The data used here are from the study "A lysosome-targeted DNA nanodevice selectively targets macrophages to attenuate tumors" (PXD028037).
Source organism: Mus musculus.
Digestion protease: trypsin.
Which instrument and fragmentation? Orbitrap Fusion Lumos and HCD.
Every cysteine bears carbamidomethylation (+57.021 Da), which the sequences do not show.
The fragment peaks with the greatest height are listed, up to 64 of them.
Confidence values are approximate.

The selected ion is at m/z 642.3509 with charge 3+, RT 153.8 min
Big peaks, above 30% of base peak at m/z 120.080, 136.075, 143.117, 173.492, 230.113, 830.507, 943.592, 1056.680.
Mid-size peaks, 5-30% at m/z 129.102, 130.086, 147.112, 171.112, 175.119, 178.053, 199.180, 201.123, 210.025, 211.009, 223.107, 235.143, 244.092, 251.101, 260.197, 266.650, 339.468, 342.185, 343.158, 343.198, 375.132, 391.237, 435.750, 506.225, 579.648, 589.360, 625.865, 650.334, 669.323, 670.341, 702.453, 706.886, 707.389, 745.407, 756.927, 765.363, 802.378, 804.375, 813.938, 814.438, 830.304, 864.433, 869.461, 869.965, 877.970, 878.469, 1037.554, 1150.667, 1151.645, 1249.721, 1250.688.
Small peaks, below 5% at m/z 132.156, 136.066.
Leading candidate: GIQDVYVLSEQQGLLLK, carrying a sodium ion in place of a proton (+21.982 Da) at an undetermined site
Conf.: 40%
Also possible: none in contention
Interpreted peaks: a2 143.117, imm(Y) 136.075, y15^2 13C 878.469, y14^2 13C 814.438, y14^2 813.938, y15-NH3^2 13C 869.965, y1 147.112, y15-NH3^2 869.461, y15^2 877.970, b2 171.112, y1-H2O 129.102, y9 1037.554, y12^2 706.886, y11 1249.721, y2 260.197, int QDV 343.158, int QDVY 506.225, y1-NH3 130.086